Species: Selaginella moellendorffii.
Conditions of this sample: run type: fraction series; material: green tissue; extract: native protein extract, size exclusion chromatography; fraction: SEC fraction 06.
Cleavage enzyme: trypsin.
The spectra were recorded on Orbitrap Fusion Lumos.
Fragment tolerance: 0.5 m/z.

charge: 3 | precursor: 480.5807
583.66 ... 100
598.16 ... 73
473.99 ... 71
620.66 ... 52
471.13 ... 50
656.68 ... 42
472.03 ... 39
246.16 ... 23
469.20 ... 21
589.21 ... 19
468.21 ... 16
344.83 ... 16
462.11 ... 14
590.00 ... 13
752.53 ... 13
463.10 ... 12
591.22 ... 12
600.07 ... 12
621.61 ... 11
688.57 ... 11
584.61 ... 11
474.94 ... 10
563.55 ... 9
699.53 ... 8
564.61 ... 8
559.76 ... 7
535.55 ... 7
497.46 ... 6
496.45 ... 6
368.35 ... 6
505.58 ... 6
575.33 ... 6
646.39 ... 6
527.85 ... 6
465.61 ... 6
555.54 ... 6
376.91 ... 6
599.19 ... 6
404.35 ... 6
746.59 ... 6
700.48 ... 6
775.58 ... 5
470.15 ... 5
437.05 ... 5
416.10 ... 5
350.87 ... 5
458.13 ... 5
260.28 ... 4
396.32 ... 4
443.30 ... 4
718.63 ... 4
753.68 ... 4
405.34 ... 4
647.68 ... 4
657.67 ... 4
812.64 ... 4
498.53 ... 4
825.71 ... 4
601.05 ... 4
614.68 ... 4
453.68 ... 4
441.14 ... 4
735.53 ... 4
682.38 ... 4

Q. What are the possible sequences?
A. KIEFPHPTEDAR (prob. 0.99)

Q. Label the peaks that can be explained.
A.
* 246.16 = y2
* 688.57 = y6
* 344.83 = y6^2
* 462.11 = y8^2
* 600.07 = y10^2
* 656.68 = y11^2
* 752.53 = b6
* 598.16 = b10^2
* 753.68 = b6+i

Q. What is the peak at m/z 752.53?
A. m/z 752.53, ion b6, the first 6 residues (KIEFPH), charge 1+.

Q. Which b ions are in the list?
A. b6 and b10.

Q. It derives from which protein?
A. AAA+ ATPase domain-containing protein (SELMODRAFT_180681, D8QPI5), residues 332 to 343.

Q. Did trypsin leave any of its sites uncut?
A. It contains 1, located after K1.